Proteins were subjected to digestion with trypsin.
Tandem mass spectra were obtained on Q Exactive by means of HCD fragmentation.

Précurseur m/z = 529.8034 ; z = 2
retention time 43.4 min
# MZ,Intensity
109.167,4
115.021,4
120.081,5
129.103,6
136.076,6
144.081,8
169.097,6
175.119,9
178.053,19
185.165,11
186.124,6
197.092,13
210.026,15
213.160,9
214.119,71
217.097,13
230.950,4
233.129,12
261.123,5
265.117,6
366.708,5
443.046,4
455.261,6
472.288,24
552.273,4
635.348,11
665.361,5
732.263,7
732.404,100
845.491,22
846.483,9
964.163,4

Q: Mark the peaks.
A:
732.404  y6
214.119  b2
472.288  y4
845.491  y7
197.092  b2-NH3
233.129  internal PY-CO
635.348  y5
175.119  y1
136.076  imm(Y)
186.124  a2
455.261  y4-NH3
261.123  internal PY
366.708  y6 2+

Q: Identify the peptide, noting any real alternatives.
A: VNLPYPVTR (prob. 99%)

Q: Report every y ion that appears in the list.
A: y1, y4, y5, y6 and y7.

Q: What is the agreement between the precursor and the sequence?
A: Against the calculated m/z of 529.8033, the error is +0.2 ppm.

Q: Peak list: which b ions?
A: b2.

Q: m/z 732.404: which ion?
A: m/z 732.404 is due to y6, that is, the last 6 residues (PYPVTR), charge 1+.